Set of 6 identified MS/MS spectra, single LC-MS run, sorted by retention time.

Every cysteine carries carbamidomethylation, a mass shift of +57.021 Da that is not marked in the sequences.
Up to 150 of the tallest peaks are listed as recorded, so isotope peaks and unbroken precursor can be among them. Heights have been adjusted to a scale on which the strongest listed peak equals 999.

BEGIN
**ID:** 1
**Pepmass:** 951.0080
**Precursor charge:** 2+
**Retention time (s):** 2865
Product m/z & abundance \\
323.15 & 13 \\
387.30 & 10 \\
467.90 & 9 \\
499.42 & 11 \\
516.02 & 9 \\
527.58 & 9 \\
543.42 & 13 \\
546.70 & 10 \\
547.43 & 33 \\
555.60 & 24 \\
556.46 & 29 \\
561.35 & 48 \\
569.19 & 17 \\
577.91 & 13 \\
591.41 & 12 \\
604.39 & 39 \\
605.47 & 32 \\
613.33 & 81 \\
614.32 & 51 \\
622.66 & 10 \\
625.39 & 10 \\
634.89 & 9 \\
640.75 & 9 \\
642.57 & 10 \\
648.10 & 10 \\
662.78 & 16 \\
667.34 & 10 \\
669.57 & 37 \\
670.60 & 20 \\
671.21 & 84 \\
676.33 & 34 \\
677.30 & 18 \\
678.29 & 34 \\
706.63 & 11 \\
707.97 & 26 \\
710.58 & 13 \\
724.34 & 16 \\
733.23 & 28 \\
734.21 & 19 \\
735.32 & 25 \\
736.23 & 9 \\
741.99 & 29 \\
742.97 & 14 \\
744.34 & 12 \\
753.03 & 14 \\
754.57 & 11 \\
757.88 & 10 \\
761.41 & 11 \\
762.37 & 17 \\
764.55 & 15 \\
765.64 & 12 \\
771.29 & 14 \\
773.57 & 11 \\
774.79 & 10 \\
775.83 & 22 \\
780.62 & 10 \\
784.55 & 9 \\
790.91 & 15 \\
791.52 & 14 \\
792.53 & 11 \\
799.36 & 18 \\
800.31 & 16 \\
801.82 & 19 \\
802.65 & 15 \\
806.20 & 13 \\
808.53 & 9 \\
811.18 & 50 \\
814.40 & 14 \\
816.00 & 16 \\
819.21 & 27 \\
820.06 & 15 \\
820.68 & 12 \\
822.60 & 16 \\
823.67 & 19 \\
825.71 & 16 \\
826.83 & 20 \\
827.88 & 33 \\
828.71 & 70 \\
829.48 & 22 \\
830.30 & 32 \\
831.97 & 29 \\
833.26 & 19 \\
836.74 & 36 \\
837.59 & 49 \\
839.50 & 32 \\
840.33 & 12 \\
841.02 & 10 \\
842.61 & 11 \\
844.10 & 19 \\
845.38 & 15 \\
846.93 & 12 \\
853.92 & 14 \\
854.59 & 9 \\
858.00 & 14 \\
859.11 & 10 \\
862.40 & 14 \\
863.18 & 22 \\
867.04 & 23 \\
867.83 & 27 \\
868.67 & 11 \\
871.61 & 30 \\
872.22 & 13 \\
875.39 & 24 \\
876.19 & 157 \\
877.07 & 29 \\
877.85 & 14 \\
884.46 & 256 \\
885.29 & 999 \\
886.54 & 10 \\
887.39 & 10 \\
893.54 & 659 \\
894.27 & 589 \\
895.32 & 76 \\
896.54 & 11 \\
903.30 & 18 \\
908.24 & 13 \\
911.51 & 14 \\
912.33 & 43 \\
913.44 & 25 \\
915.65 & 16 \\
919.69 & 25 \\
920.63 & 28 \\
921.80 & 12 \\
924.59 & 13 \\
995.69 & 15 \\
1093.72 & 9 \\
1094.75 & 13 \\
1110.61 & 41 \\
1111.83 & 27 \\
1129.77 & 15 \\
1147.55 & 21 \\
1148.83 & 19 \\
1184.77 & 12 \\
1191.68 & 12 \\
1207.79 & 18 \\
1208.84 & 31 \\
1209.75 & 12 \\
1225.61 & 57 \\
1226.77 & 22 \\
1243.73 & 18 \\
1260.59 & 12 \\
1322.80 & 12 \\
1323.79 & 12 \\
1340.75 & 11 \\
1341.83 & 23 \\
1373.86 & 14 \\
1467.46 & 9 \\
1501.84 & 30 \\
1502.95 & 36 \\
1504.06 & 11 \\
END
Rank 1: DQRKLIAERDDEKTAL (confidence 98%)
Molecular formula: C79H137N25O29
Error: +0.0 ppm
Bond coverage: 7 of 15
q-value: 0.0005
Measured neutral mass: 1900.001 Da
Order not shown by the fragments: Q2-R3, K4-I6, A7-R9, E12-A15
Annotated peaks: 561.35 -> y5; 613.33 -> a5 or b10++; 671.21 -> b11++; 676.33 -> y6; 677.30 -> y6 13C; 884.46 -> y15-H2O++; 885.29 -> b15++; 893.54 -> y15++; 1110.61 -> b9; 1147.55 -> y10; 1225.61 -> b10; 1226.77 -> b10 13C; 1501.84 -> y13

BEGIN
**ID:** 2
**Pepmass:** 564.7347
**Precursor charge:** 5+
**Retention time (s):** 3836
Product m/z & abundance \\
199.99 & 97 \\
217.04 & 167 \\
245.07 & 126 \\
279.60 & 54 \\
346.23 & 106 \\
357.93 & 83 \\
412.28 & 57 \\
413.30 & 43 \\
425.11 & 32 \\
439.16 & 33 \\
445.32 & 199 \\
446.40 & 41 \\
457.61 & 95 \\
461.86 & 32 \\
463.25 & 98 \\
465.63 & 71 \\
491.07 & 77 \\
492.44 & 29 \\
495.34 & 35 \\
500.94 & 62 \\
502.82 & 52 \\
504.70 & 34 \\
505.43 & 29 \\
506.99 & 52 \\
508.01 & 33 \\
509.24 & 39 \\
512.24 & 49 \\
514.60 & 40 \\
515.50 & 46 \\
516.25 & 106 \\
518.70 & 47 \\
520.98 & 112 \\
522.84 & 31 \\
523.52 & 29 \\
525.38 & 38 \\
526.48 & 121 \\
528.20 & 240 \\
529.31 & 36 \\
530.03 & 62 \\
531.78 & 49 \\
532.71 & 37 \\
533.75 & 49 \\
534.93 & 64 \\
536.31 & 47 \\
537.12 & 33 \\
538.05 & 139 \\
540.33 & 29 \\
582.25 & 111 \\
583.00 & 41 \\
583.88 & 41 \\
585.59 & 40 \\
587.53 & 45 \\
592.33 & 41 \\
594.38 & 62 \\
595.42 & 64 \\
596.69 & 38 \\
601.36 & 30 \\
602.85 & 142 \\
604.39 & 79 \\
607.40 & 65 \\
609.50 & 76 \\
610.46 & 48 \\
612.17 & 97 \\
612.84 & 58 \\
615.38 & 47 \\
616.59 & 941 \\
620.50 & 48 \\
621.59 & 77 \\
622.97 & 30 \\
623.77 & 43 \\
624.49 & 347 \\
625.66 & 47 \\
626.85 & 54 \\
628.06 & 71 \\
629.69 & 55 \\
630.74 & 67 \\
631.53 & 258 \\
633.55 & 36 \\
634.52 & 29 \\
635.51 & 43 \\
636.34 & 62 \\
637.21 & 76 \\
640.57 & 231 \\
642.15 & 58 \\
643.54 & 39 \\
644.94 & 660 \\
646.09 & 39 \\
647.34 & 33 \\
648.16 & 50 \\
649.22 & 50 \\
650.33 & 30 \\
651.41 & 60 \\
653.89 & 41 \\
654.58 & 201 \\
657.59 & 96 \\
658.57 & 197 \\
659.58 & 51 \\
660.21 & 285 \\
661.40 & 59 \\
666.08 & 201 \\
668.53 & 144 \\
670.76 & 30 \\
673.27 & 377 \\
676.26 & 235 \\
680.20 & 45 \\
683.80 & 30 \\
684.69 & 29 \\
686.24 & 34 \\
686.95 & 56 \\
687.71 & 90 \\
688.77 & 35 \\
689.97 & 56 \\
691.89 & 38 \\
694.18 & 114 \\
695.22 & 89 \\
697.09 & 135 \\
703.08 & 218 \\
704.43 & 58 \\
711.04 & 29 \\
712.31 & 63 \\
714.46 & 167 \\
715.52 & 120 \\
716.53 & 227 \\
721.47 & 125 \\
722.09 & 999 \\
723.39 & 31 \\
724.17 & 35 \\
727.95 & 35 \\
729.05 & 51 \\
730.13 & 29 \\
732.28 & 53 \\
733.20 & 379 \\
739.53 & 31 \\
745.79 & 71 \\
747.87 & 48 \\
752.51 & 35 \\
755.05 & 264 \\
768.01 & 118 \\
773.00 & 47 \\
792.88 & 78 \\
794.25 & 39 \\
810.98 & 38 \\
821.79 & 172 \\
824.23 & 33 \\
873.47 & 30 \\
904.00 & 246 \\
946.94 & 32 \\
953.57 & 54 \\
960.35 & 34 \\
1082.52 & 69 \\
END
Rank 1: MLIPKENRKAIHQALFSQGVLVAKK (confidence 99%)
Molecular formula: C128H219N37O32S
Error: +0.1 ppm
Bond coverage: 9 of 24
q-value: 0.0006
Measured neutral mass: 2818.637 Da
Order not shown by the fragments: M1-L2, P4-E6, N7-H12, A14-Q18, V20-L21, A23-K25
Annotated peaks: 217.04 -> a2; 245.07 -> b2; 346.23 -> y3; 445.32 -> y4; 446.40 -> y4 13C; 520.98 -> b13+++; 657.59 -> y6; 712.31 -> b6; 714.46 -> y7; 716.53 -> b12++; 722.09 -> b19+++; 821.79 -> y22+++

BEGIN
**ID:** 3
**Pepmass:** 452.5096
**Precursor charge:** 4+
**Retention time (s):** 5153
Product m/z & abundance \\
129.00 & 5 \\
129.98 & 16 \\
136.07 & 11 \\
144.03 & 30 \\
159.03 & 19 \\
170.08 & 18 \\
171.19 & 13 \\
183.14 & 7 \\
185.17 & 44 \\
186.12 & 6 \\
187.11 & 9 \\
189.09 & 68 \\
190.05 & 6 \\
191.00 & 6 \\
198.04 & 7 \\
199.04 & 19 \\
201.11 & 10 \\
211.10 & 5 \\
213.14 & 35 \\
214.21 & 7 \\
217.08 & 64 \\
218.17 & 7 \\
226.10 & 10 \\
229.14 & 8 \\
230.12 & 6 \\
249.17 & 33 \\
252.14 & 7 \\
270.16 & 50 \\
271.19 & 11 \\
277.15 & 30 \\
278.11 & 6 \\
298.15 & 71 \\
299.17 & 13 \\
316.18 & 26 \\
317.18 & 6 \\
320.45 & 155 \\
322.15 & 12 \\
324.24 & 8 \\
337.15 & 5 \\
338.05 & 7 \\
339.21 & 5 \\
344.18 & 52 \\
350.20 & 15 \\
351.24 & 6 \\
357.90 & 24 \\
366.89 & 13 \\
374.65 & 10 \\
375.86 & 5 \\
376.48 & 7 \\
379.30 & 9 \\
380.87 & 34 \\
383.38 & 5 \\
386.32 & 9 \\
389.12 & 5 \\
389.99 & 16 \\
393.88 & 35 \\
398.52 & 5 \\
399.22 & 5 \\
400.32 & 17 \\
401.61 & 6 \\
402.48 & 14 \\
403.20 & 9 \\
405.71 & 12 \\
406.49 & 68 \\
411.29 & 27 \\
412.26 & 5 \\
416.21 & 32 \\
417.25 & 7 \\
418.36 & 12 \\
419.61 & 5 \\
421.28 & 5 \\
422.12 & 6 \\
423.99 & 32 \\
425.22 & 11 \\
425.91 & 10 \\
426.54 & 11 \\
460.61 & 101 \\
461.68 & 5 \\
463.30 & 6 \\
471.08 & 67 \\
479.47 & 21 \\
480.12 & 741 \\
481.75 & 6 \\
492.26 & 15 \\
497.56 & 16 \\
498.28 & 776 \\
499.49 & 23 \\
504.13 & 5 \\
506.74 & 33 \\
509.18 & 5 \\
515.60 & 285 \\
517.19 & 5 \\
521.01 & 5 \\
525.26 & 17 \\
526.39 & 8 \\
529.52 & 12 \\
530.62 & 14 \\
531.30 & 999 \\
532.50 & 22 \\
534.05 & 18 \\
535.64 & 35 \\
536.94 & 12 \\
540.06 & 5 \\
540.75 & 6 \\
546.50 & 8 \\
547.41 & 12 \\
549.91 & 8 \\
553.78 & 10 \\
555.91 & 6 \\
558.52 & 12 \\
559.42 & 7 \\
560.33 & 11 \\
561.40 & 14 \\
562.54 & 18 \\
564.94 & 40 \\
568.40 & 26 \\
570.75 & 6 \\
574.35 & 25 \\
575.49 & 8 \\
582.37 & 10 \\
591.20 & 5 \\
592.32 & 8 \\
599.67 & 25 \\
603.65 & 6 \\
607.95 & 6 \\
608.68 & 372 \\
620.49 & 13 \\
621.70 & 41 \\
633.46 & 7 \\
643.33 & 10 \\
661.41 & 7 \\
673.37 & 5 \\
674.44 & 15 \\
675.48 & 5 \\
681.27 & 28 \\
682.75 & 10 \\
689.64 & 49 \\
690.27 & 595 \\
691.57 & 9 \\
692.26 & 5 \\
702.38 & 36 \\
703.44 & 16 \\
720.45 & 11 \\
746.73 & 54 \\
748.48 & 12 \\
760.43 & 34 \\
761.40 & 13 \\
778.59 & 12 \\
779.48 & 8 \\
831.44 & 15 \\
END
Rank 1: DTVIYWAPLKLKTMK (confidence 99%)
Molecular formula: C86H139N19O21S
Error: -1.1 ppm
Bond coverage: 6 of 14
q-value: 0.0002
Measured neutral mass: 1806.009 Da
Order not shown by the fragments: D1-T2, P8-K15
Annotated peaks: 189.09 -> a2; 217.08 -> b2; 298.15 -> b3-H2O; 316.18 -> b3; 320.45 -> y8+++; 411.29 -> b4-H2O; 412.26 -> b4-H2O 13C; 460.61 -> y11+++; 480.12 -> y8++; 498.28 -> y12+++; 515.60 -> y9++; 531.30 -> y13+++; 574.35 -> b5-H2O; 575.49 -> b5-H2O 13C; 608.68 -> y10++; 690.27 -> y11++; 746.73 -> y12++; 760.43 -> b6-H2O; 761.40 -> b6-H2O 13C

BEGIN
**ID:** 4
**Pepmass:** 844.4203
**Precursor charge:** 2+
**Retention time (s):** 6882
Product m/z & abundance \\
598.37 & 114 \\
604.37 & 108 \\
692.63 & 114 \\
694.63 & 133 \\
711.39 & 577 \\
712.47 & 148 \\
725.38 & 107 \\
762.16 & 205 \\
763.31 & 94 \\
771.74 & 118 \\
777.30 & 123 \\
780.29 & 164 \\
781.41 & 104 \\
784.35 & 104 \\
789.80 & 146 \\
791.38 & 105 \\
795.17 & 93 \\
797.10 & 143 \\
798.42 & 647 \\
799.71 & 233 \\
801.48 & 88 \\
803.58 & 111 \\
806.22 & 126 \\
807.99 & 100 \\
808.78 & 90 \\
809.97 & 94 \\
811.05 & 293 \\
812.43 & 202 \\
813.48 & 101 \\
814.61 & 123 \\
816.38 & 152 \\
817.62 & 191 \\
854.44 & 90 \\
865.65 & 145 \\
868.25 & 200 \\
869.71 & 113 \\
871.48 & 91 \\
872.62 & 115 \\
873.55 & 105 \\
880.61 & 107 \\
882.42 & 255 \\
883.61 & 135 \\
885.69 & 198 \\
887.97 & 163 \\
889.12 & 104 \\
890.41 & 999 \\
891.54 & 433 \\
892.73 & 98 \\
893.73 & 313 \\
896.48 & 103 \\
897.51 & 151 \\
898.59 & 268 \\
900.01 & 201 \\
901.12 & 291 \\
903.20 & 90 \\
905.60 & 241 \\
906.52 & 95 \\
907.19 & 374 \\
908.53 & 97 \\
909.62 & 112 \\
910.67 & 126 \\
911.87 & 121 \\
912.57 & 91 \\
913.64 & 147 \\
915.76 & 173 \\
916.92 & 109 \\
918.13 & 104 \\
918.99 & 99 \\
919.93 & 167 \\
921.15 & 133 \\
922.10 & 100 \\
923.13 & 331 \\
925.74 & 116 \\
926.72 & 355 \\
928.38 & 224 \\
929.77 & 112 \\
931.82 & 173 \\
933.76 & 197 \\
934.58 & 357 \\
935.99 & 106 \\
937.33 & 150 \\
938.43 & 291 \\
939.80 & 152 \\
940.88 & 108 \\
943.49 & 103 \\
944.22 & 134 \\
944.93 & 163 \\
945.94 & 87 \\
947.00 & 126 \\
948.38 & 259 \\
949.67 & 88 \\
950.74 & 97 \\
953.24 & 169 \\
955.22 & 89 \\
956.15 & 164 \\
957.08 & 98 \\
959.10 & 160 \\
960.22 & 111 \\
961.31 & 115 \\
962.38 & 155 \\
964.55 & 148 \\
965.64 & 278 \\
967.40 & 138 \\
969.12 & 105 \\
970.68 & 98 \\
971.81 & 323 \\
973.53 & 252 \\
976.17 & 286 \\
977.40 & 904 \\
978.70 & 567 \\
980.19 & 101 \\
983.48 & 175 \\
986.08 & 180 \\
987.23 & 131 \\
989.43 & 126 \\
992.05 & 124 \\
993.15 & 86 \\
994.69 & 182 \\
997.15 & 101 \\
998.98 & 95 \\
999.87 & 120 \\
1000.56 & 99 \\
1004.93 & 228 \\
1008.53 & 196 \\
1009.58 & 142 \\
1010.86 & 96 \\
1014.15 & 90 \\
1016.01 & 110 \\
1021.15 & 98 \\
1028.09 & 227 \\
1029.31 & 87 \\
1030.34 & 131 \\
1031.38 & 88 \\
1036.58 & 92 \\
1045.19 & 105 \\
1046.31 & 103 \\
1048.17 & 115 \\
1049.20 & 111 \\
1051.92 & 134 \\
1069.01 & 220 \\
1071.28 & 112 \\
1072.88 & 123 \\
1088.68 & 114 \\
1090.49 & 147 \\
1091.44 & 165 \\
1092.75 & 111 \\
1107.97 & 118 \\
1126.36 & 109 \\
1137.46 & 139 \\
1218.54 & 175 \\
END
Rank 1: MQPLQLSPIEQQEF (confidence 90%)
Molecular formula: C75H118N18O24S
Error: -1.6 ppm
Bond coverage: 5 of 13
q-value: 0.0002
Measured neutral mass: 1686.826 Da
Order not shown by the fragments: M1-L4, P8-I9, E10-F14
Annotated peaks: 598.37 -> b5; 711.39 -> b6; 712.47 -> b6 13C; 798.42 -> b7; 890.41 -> y7; 891.54 -> y7 13C; 977.40 -> y8; 1008.53 -> b9; 1009.58 -> b9 13C; 1090.49 -> y9; 1218.54 -> y10

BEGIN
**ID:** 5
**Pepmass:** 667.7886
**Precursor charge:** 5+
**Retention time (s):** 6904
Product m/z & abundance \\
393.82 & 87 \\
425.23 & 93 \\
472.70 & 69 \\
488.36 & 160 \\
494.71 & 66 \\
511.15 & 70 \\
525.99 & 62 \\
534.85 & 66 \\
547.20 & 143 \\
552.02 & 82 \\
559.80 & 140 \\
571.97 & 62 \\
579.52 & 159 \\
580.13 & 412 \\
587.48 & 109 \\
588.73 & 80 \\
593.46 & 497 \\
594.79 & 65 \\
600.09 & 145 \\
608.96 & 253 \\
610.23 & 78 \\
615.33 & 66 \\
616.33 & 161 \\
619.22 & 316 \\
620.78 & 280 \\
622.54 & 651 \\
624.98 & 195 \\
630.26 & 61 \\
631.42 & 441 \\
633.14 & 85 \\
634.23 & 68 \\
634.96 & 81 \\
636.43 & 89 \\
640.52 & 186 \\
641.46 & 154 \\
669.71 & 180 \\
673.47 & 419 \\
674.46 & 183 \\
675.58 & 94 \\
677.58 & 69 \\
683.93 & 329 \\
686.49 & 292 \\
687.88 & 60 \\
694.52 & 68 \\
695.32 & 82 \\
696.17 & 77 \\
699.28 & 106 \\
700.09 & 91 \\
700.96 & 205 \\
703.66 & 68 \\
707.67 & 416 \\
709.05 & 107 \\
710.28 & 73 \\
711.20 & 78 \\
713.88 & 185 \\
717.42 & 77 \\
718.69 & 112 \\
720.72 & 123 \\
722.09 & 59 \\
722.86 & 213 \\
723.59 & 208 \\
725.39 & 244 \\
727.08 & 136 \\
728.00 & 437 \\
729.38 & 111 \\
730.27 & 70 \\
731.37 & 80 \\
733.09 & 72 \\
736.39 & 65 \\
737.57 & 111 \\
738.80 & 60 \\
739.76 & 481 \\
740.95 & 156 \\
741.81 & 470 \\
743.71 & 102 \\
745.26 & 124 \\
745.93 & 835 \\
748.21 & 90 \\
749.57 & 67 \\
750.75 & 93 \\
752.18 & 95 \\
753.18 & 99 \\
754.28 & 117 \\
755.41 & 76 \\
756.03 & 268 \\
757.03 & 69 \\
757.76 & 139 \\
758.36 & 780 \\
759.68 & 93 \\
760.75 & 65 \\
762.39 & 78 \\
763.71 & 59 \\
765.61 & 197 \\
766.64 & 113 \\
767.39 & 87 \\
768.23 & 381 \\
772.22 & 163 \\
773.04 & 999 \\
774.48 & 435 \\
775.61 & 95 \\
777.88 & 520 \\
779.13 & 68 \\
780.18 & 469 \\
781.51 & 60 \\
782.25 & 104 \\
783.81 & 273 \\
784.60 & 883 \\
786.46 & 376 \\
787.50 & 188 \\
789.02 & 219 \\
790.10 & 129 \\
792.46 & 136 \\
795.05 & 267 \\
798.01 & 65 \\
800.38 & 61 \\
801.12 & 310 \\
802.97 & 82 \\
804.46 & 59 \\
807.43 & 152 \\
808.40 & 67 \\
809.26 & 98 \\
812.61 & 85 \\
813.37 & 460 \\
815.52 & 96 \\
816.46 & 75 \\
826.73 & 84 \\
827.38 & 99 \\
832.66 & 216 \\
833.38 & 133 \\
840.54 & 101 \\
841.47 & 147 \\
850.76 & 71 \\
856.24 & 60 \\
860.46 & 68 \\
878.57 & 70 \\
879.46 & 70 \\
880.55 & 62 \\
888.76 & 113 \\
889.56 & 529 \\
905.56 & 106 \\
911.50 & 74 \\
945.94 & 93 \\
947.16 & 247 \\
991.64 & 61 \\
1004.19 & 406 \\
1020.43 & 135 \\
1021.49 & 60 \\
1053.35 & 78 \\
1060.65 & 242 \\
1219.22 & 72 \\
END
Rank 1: DLKAGRFTMPVIDNPLNVRINAILGKLRSL (confidence 99%)
Molecular formula: C149H256N44O40S
Error: -0.2 ppm
Bond coverage: 10 of 29
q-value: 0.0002
Measured neutral mass: 3333.907 Da
Order not shown by the fragments: D1-M9, P10-V11, I12-D13, L16-V18, R19-I23, L27-L30
Annotated peaks: 488.36 -> y4; 593.46 -> y16+++; 608.96 -> b11++; 616.33 -> y5; 631.42 -> y17+++; 673.47 -> y6; 674.46 -> y6 13C; 780.18 -> b14++; 786.46 -> y7; 787.50 -> y7 13C; 840.54 -> y15++; 889.56 -> b8 or y16++; 991.64 -> b18++; 1020.43 -> b9; 1021.49 -> b9 13C

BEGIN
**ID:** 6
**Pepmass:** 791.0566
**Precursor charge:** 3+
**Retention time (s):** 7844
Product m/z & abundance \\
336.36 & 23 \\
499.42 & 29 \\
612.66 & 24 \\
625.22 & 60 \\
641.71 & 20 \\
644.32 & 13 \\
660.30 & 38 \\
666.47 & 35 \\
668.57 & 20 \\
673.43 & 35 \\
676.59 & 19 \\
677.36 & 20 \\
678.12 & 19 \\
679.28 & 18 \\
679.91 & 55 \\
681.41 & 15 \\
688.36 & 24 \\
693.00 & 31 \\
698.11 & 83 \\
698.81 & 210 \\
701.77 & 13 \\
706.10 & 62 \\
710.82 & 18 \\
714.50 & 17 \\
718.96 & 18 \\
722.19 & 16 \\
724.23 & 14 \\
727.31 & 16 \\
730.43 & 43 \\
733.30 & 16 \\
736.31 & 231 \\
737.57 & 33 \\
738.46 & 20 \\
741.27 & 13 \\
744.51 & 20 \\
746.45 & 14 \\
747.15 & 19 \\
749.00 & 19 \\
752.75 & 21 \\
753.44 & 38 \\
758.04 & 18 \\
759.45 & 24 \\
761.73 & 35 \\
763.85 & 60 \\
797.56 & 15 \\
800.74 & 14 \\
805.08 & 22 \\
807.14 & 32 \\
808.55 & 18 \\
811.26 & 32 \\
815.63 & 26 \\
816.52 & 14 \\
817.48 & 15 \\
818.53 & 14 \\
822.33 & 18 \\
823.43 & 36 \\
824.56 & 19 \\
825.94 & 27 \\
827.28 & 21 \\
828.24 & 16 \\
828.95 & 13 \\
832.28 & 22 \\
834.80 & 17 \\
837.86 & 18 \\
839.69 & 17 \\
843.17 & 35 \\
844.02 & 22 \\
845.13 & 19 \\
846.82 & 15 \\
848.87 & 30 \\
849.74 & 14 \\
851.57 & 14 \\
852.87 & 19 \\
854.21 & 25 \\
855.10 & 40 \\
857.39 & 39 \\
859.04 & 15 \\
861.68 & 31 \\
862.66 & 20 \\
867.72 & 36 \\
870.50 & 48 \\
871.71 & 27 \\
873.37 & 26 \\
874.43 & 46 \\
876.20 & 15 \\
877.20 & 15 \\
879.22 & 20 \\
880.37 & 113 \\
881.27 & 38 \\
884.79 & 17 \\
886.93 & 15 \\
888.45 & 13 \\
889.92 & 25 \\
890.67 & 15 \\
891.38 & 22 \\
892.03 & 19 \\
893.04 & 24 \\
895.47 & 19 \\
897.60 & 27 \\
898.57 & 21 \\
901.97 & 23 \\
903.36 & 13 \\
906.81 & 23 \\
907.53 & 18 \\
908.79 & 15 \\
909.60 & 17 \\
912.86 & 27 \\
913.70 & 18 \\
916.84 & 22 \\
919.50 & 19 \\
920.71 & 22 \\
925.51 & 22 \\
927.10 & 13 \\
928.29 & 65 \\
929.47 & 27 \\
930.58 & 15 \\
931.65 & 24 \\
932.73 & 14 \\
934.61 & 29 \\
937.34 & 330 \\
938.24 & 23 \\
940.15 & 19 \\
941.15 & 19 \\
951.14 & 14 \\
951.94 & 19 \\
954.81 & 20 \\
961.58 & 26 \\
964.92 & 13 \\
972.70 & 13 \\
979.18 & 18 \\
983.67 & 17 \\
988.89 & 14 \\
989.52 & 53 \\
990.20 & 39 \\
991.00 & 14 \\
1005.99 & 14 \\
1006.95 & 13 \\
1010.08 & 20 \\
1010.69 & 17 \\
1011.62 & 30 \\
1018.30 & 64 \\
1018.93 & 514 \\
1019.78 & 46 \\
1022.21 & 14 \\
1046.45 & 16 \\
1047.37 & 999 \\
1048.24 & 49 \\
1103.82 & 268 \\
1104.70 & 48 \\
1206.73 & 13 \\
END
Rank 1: DPRWLIAGKEDEDSFLYGLF (confidence 99%)
Molecular formula: C111H159N25O33
Error: -2.2 ppm
Bond coverage: 7 of 19
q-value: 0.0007
Measured neutral mass: 2370.148 Da
Order not shown by the fragments: D1-E12, D13-S14
Annotated peaks: 698.81 -> b18+++; 736.31 -> b19+++; 759.45 -> y6; 880.37 -> b15++; 937.34 -> b16++; 961.58 -> y8; 1018.93 -> b17++; 1047.37 -> b18++; 1103.82 -> b19++

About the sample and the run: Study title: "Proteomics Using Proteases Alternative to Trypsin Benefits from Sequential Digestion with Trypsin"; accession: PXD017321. Organism(s): Schizosaccharomyces pombe OY26. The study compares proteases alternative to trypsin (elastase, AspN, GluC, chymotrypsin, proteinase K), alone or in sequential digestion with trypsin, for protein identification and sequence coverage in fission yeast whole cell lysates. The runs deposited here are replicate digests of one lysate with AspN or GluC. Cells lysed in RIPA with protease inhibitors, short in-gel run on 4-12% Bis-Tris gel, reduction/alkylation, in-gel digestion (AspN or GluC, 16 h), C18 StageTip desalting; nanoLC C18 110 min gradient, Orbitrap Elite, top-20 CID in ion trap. Sample details: strain: oy26; material: whole cell lysate; extract: in-gel digest with AspN. Enzyme used for proteolysis: Asp-N. Acquired on LTQ Orbitrap Elite with CID. MS2 resolution: low (0.5 m/z tolerance).